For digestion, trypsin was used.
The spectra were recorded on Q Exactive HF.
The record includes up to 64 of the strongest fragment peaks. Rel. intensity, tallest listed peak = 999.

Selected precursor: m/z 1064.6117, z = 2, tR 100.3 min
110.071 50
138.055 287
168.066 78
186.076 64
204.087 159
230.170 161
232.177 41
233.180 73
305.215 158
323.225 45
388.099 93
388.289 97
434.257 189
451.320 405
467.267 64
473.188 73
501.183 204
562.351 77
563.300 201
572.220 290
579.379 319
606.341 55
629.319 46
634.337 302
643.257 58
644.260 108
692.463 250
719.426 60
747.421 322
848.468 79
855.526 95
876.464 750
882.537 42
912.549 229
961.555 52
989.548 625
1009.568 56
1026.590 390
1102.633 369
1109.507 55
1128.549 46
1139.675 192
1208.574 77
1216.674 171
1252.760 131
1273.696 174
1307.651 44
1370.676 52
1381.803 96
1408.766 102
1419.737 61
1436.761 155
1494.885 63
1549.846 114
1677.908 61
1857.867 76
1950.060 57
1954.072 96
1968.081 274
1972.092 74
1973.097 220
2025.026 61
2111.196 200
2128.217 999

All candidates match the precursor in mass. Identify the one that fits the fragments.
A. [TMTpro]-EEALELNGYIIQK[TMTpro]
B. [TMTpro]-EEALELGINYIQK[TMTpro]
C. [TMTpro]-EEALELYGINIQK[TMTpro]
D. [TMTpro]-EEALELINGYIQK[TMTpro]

The answer is D, [TMTpro]-EEALELINGYIQK[TMTpro].

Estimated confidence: 99%
Ions assigned: y1 (451.32) | y2 (579.38) | y3 (692.46) | y4 (855.53) | y5 (912.55) | y6 (1026.59) | y7 (1139.68) | y8 (1252.76) | y9 (1381.80) | y10 (1494.89) | b1 (434.26) | b2 (563.30) | b3 (634.34) | b4 (747.42) | b5 (876.46) | b6 (989.55) | b7 (1102.63) | b8 (1216.67) | b9 (1273.70) | b10 (1436.76) | b11 (1549.85) | b12 (1677.91) | y2-17 (562.35) | y6-17 (1009.57) | b10-17 (1419.74) | a3 (606.34) | a4 (719.43) | a5 (848.47) | a6 (961.56) | a10 (1408.77) | parent (2128.22) | cleaved tag (305.22)